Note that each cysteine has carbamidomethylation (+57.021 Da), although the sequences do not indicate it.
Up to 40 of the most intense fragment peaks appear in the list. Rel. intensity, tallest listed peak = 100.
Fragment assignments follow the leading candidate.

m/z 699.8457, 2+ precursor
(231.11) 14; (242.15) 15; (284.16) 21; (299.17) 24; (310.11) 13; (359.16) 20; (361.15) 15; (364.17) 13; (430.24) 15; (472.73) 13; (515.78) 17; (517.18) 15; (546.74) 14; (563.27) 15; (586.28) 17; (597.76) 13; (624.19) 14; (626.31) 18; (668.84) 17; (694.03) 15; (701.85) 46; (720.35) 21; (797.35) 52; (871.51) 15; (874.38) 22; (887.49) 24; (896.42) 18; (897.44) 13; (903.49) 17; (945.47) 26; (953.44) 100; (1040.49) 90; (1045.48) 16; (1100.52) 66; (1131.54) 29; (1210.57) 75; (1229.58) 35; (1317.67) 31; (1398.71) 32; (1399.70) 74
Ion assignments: y8 at 953.44, y9 at 1100.52, y6 at 797.35, b3 at 299.17, y7 at 896.42
First choice: AVQFGVNNYCVK (90%)
PTMs: only the fixed ones
Elemental formula: C62H95N17O18S
Theoretical neutral mass: 1397.6762 Da
Error: +0.5 ppm
Explained intensity: 23%
Backbone bonds with an ion: 4 of 11
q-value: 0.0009
Protein's organism: Caulobacter vibrioides
Neutral mass: 1397.677 Da
Order not shown by the fragments: A1-Q3, N7-K12

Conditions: Derived from Caulobacter vibrioides NA1000. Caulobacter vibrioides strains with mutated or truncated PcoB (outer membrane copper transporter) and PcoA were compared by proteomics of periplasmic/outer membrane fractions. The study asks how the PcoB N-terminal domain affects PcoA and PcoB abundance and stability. Proteolysis was carried out with trypsin. The instrument used was timsTOF Pro.